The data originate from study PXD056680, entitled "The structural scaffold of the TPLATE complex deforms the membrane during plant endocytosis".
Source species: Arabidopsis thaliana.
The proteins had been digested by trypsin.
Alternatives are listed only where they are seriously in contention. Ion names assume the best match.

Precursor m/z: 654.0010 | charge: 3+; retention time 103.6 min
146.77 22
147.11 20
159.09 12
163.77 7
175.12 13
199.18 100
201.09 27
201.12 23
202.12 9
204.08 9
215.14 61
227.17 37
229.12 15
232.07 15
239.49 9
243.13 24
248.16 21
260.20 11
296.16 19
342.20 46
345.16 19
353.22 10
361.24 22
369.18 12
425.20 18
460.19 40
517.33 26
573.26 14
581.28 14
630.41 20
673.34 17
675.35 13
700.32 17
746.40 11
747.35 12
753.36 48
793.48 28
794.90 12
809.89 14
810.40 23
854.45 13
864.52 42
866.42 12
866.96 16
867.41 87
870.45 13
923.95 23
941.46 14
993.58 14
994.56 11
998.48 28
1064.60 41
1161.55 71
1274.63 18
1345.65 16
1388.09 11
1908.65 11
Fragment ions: 147.11 (y1+), 199.18 (a2+), 201.09 (internal-AE), 201.12 (internal-LD-CO), 204.08 (internal-C(cam)A-CO), 215.14 (internal-LT), 227.17 (b2+), 229.12 (internal-LD), 232.07 (internal-C(cam)A), 243.13 (internal-EL), 248.16 (y2+), 342.20 (b3+), 345.16 (internal-IC(cam)A), 361.24 (y3+), 460.19 (internal-DIC(cam)A), 581.28 (y10++), 673.34 (y12++), 753.36 (y13++), 809.89 (y14++), 810.40 (y14++ iso1), 867.41 (y15++), 923.95 (y16++), 941.46 (y8+), 998.48 (y9+), 1161.55 (y10+), 1274.63 (y11+), 1345.65 (y12+)
Possible sequences:
- LLDIC(cam)AIYGHENAELTK (99%)
Mods: carbamidomethylation on C5
Formula: C86H138N22O28S
Monoisotopic mass: 1958.9772 Da
Error: +2.0 ppm
Bond coverage: 12 of 16
Observed mass: 1958.981 Da